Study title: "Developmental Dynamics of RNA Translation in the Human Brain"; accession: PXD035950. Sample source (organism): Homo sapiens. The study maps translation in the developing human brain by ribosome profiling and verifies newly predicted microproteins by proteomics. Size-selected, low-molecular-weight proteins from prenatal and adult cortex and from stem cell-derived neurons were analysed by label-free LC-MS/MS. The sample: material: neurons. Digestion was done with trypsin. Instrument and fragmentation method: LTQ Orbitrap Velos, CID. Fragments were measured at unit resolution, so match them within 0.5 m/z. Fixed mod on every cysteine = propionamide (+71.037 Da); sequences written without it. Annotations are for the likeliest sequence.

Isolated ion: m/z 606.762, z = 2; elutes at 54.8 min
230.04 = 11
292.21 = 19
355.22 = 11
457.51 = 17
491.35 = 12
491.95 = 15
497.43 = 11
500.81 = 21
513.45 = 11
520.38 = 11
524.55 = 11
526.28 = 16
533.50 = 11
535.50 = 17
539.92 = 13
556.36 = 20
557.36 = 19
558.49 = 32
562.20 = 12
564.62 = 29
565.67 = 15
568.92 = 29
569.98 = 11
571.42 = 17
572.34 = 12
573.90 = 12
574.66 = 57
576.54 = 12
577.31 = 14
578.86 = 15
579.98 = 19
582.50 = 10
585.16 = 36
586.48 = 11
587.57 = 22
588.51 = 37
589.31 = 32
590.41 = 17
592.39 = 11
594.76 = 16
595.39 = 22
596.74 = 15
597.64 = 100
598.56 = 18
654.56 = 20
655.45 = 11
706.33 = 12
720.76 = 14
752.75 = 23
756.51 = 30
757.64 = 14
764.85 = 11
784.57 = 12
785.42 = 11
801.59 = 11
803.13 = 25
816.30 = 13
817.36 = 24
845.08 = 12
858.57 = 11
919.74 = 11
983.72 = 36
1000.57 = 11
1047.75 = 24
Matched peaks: [(457.51, "y3 +YQF"), (585.16, "y4 +Q"), (858.57, "y7 +SDA"), (355.22, "b4"), (756.51, "b8"), (1047.75, "b10 +YQ"), (597.64, "precursor-H2O²⁺"), (757.64, "b8 M+1")]
Putative peptide: AGPESDAQYQF
How sure: confident, 98%
Elemental formula: C53H73N13O20 | Theoretical neutral mass: 1211.5095 Da | Bond coverage: 4 of 10 | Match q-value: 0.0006 | Protein's organism: Homo sapiens | Precursor neutral mass: 1211.509 Da | Specificity: one end was not made by the enzyme | Stretches of unproven order: A1-E4, S5-A7, Y9-Q10